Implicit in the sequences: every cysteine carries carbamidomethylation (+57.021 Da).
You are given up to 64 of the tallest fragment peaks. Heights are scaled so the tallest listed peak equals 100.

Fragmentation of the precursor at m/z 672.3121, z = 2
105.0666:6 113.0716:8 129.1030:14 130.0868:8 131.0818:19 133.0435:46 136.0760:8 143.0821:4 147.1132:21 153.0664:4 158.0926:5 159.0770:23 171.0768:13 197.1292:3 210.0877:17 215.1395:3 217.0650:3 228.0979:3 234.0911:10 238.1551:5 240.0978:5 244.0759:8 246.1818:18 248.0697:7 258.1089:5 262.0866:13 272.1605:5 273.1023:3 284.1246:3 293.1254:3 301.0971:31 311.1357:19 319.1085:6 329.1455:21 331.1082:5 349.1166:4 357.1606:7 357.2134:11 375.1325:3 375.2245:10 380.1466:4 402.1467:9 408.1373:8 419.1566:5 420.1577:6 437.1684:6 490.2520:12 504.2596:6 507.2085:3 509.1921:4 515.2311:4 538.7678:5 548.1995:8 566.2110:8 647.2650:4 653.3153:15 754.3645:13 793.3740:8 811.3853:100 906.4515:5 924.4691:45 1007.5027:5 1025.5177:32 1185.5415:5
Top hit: ASCTLGTYDEVK
Confidence: confident
Modified residues: only the fixed ones
Monoisotopic mass: 1342.6075 Da
Precursor mass error: +1.6 ppm
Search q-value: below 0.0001
Fragment matches: 811.3853: y7, 133.0435: immonium C(cam), 924.4691: y8, 1025.5177: y9, 301.0971: b3-H2O, 159.0770: b2, 147.1132: y1, 131.0818: a2, 246.1818: y2, 653.3153: y5, 129.1030: y1-H2O, 262.0866: CT internal, 754.3645: y6, 490.2520: y4, 357.2134: y3-H2O, 234.0911: CT-CO internal, 375.2245: y3, 402.1467: b4-H2O, 244.0759: CT-H2O internal, 130.0868: y1-NH3, 793.3740: y7-H2O, 136.0760: immonium Y, 248.0697: SC internal, 504.2596: y9-H2O²⁺, 420.1577: b4, 437.1684: GTYD internal, 319.1085: b3, 1185.5415: y10, 1007.5027: y9-H2O, 906.4515: y8-H2O, 331.1082: SCT-H2O internal, 272.1605: TLG internal, 380.1466: TYD internal, 349.1166: SCT internal, 515.2311: b5-H2O, 509.1921: TYDE internal, 215.1395: TL internal, 197.1292: TL-H2O internal, 507.2085: YDEV internal

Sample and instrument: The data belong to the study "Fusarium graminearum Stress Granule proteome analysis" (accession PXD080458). This sample is of Fusarium graminearum origin. The sample: extract: stress granule-enriched fraction. Cleaved with trypsin. Instrument for these spectra: Q Exactive.